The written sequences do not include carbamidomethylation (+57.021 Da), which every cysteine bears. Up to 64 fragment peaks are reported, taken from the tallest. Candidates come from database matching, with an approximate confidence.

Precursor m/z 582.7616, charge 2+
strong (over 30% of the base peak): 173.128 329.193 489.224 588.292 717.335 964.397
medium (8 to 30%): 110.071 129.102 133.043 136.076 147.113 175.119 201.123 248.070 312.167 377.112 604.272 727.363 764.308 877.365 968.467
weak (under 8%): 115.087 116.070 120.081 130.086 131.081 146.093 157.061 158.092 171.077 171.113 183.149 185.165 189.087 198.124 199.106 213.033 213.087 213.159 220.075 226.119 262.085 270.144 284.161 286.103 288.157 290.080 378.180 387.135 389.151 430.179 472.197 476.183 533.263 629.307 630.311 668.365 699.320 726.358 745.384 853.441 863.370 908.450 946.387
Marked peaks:
- 133.043: Imm-C(cam)
- 158.092: y1-NH3
- 173.128: a2
- 175.119: y1
- 201.123: b2
- 220.075: internal-SC-CO
- 248.070: internal-SC
- 262.085: internal-CE-CO
- 270.144: b3-H2O
- 288.157: b3
- 290.080: internal-CE
- 312.167: y3-NH3
- 329.193: y3
- 377.112: internal-SCE
- 389.151: internal-CEV
- 430.179: b4-H2O
- 472.197: y4-NH3
- 476.183: internal-SCEV
- 489.224: y4
- 588.292: y5
- 699.320: y6-H2O
- 717.335: y6
- 877.365: y7
- 946.387: y8-H2O
- 964.397: y8
Suggested sequence: SLSCEVCPGR (99%)
Mods: only the fixed ones; Formula: C45H77N15O17S2; Theoretical neutral mass: 1163.5063 Da; Mass error: +2.0 ppm; Matched intensity: 67%; Cleavages seen: 7 of 9

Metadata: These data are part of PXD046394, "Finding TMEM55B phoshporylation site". The material is from Homo sapiens. Cleaved with trypsin. The spectra come from Orbitrap Fusion Lumos, and fragmentation was by HCD.